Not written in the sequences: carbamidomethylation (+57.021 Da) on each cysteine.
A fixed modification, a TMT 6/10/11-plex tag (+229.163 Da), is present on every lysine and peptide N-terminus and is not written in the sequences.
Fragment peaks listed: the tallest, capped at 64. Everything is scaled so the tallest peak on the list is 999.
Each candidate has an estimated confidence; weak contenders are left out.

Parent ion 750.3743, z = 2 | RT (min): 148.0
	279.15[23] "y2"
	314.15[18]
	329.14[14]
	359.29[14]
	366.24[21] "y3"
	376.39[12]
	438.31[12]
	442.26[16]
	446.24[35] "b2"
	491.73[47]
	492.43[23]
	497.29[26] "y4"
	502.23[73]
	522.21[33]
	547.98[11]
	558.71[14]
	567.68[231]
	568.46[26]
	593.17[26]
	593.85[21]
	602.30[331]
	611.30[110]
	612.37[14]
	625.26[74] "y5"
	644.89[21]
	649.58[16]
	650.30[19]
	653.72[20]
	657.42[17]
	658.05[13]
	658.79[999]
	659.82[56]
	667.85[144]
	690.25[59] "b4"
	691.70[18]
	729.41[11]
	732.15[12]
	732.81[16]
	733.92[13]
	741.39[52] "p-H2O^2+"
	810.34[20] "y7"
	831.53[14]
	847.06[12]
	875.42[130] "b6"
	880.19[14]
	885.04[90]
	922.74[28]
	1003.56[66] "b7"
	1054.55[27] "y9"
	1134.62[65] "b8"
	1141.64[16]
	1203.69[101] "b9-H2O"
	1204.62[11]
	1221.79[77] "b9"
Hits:
1) ESPFGQQMSIF - confident
Calculated mass: 1498.7329 Da
Error: +0.8 ppm
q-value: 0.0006
Termini: one end was not made by the enzyme
Residues whose order the peaks leave open: E1-S2, P3-F4, G5-Q6, I10-F11

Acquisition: Sample species: Paratrimastix pyriformis. Sample conditions: material: cells; tmt channels: differential centrifugation subcellular fractions (LOPIT). Proteins were proteolysed with trypsin. Spectra were recorded on Orbitrap Fusion using CID fragmentation. The fragment scans are low resolution (about ±0.5 m/z).